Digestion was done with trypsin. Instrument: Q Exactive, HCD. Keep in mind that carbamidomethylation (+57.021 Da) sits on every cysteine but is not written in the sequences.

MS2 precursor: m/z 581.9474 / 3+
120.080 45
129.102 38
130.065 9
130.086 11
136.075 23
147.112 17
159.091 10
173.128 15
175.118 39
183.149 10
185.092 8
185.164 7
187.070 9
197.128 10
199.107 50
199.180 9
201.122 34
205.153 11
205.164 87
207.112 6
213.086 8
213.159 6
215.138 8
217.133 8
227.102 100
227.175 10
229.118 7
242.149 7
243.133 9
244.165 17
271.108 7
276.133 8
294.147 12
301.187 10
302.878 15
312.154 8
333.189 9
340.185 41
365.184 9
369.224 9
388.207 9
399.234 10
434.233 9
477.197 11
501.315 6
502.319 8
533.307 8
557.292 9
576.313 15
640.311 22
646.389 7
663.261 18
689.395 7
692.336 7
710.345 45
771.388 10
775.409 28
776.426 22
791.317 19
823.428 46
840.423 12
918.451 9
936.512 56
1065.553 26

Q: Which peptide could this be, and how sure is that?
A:
1. DPYTGEQISLFQAM[Oxidation]K	high

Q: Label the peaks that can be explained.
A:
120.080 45 imm(F)
129.102 38 y1-H2O
130.065 9 ?
130.086 11 y1-NH3
136.075 23 imm(Y)
147.112 17 y1
159.091 10 ?
173.128 15 ?
175.118 39 ?
183.149 10 ?
185.092 8 a2
185.164 7 ?
187.070 9 ?
197.128 10 ?
199.107 50 ?
199.180 9 ?
201.122 34 ?
205.153 11 ?
205.164 87 ?
207.112 6 ?
213.086 8 b2
213.159 6 ?
215.138 8 ?
217.133 8 ?
227.102 100 ?
227.175 10 ?
229.118 7 ?
242.149 7 ?
243.133 9 ?
244.165 17 ?
271.108 7 ?
276.133 8 ?
294.147 12 y2
301.187 10 y3-CH4SO
302.878 15 ?
312.154 8 ?
333.189 9 ?
340.185 41 ?
365.184 9 y3
369.224 9 ?
388.207 9 ?
399.234 10 ?
434.233 9 ?
477.197 11 b4
501.315 6 ?
502.319 8 ?
533.307 8 ?
557.292 9 ?
576.313 15 y5-CH4SO
640.311 22 y5
646.389 7 ?
663.261 18 b6
689.395 7 y6-CH4SO
692.336 7 ?
710.345 45 ?
771.388 10 ?
775.409 28 ?
776.426 22 y7-CH4SO
791.317 19 b7
823.428 46 ?
840.423 12 y7
918.451 9 ?
936.512 56 ?
1065.553 26 ?

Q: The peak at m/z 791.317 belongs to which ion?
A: The ion b7 gives the peak at m/z 791.317; it corresponds to the first 7 residues (DPYTGEQ), charge 1+.

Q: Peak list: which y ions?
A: y1, y2, y3, y5 and y7.